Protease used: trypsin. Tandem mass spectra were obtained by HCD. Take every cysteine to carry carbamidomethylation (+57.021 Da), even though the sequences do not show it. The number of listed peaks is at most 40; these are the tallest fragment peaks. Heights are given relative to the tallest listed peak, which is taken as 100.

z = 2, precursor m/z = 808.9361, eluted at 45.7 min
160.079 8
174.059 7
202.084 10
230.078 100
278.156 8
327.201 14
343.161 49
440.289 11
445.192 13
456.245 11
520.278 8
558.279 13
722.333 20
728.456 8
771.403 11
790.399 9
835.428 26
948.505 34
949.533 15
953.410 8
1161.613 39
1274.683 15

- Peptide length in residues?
  14 amino acid residues.

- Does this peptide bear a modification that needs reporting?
  No, none to report.

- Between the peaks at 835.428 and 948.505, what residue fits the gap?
  Spacing 113.077 -> leucine or isoleucine (L/I), residue mass 113.084.

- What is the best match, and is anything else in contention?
  DNIINVIISDEIMK
Probability correct: 99%

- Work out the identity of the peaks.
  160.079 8 unassigned
174.059 7 unassigned
202.084 10 a2
230.078 100 b2
278.156 8 y2
327.201 14 int. INV
343.161 49 b3
440.289 11 int. IINV
445.192 13 int. ISDE
456.245 11 b4
520.278 8 y4
558.279 13 unassigned
722.333 20 y6
728.456 8 unassigned
771.403 11 unassigned
790.399 9 unassigned
835.428 26 y7
948.505 34 y8
949.533 15 unassigned
953.410 8 unassigned
1161.613 39 y10
1274.683 15 y11

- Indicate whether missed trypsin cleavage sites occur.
  No.

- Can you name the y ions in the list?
  y2, y4, y6, y7, y8, y10 and y11.